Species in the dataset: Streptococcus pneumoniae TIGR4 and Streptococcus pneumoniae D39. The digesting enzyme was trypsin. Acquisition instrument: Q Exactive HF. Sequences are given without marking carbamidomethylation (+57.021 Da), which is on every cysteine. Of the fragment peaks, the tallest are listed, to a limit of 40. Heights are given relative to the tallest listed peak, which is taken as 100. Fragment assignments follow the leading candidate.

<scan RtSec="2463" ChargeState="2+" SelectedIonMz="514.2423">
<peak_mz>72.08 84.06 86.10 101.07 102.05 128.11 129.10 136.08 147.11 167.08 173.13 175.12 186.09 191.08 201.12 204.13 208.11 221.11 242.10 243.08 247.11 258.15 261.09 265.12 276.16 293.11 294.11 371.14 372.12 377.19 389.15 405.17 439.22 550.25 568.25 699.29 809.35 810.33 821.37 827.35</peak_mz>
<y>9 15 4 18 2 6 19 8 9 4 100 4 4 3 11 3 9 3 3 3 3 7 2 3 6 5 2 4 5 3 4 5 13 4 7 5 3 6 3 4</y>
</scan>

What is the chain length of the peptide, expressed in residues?
8 residues long.

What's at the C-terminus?
It is lysine (K).

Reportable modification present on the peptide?
No modifications to list.

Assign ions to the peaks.
y1 +K 147.11
y2 +E 276.16
y3 +Y 439.22
y4 +E 568.25
y6 +QM 827.35
b2 +TV 201.12
y1-H2O 129.10
y2-H2O 258.15
y4-H2O 550.25
y6-H2O 809.35
y6-NH3 810.33
y6-H2O²⁺ 405.17
a2 173.13
EY-CO internal 265.12
EY internal 293.11
Imm-V 72.08
Imm-Q 101.07
Imm-E 102.05
Imm-Y 136.08

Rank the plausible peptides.
TVQMEYEK (prob. 99%)

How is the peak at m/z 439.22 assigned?
The ion y3 gives the peak at m/z 439.22; it corresponds to the last 3 residues (YEK), charge 1+.